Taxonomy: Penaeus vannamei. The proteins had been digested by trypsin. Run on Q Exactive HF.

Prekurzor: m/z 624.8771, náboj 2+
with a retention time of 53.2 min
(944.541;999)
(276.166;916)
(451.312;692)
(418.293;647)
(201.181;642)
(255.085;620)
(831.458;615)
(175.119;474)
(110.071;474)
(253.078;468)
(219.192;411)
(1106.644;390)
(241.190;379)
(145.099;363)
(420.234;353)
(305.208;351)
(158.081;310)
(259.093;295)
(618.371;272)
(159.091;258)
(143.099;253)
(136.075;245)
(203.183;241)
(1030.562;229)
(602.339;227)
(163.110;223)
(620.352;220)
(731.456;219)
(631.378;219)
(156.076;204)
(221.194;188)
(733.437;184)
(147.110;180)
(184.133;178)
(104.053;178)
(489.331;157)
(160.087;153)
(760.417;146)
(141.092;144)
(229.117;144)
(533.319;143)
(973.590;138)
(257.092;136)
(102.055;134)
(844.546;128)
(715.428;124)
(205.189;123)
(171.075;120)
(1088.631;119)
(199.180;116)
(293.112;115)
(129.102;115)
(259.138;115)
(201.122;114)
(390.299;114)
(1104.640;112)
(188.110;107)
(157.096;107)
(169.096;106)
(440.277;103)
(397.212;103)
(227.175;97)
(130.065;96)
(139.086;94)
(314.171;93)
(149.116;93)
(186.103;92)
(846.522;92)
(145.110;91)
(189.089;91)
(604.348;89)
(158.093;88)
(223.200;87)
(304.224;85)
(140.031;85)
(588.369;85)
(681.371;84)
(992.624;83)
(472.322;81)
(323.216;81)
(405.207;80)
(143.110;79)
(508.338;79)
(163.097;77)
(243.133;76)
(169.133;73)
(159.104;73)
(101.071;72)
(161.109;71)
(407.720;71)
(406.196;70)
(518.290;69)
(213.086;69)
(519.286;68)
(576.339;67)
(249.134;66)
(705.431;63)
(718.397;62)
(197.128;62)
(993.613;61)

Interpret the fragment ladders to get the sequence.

The precursor ion (m/z 624.8771, charge 2+) has a neutral mass of 1247.740 Da.

The y ladder begins at 19.018 (water plus a proton) and is read from the C-terminus:
y1 175.119: +156.101 = R
y2 276.166: +101.047 = T
y3 405.207: +129.041 = E
y4 518.290: +113.083 = L/I
y5 631.378: +113.088 = L/I
y6 760.417: +129.039 = E
y7 831.458: +71.041 = A
What remains between the final y ion and the whole peptide (MH+)? 417.29 = L/I with the terminal +304.21

b series, read from the N-terminus, starting from a proton (1.007):
b1 418.293: +417.286 = L/I with the terminal +304.21
b2 489.331: +71.038 = A
b3 618.371: +129.040 = E
b4 731.456: +113.085 = L/I
b5 844.546: +113.090 = L/I
b6 973.590: +129.044 = E
Remaining mass between the last b ion and MH+ - H2O: 257.15 = a gap that fits R + T (order open)

Answer: the peptide is (itraq8)-LAELLETR, with calculated mass 1247.739 Da. These steps cannot tell L from I.

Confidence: firm, 99%
Assigned peaks: immonium E = 102.055, y1-NH3 = 158.093, y1 = 175.119, y2-NH3 = 259.138, y2 = 276.166, int AEL = 314.171, a1 = 390.299, y3 = 405.207, y7-NH3^2 = 407.720, b1 = 418.293, b2 = 489.331, y4 = 518.290, b3 = 618.371, y5 = 631.378, b4 = 731.456, y6 = 760.417, y7 = 831.458, b5 = 844.546, b6 = 973.590